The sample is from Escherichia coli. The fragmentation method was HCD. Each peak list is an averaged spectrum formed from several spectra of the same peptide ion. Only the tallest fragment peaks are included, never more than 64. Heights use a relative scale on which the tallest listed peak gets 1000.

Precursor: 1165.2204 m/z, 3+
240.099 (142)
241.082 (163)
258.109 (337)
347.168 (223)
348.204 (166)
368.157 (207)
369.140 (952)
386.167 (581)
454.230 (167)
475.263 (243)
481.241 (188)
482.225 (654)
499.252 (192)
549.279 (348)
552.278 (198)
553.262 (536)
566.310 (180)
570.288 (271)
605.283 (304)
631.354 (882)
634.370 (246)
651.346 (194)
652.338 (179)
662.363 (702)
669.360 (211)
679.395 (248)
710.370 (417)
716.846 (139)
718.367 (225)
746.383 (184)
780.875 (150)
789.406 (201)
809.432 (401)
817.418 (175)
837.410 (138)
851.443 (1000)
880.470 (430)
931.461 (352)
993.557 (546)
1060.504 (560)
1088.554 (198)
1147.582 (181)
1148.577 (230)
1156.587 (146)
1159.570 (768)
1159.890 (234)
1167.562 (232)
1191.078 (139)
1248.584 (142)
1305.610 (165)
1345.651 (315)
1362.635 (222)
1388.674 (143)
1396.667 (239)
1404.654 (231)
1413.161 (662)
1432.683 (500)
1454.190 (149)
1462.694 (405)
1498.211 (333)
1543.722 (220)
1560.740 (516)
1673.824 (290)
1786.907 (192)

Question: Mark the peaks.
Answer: 347.17: y3 +DGR, 475.26: y4 +K, 631.35: y6 +GV, 746.38: y7 +D, 817.42: y8 +A, 931.46: y9 +N, 1060.50: y10 +E, 1159.57: y11 +V, 1345.65: y12 +W, 1432.68: y13 +S, 716.85: y13²⁺, 1560.74: y14 +Q, 780.88: y14²⁺, 1673.82: y15 +I, 837.41: y15²⁺, 1786.91: y16 +L, 1191.08: y21²⁺, 1248.58: y22²⁺ +D, 1305.61: y23²⁺ +N, 1362.64: y24²⁺ +N, 1413.16: y25²⁺ +T, 1462.69: y26²⁺ +V, 1498.21: y27²⁺ +A, 258.11: b2 +QE, 386.17: b3 +Q, 499.25: b4 +L, 570.29: b5 +A, 669.36: b6 +V, 1543.72: y14-NH3, 1404.65: y25-NH3²⁺, 1454.19: y26-NH3²⁺, 240.10: b2-H2O, 241.08: b2-NH3, 368.16: b3-H2O, 369.14: b3-NH3, 481.24: b4-H2O, 482.23: b4-NH3, 552.28: b5-H2O, 553.26: b5-NH3, 651.35: b6-H2O, 652.34: b6-NH3

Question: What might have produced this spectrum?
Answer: QEQLAVTNNDENSTYLIQSWVENADGVKDGR, probability 99%

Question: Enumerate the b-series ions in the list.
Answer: b2, b3, b4, b5 and b6.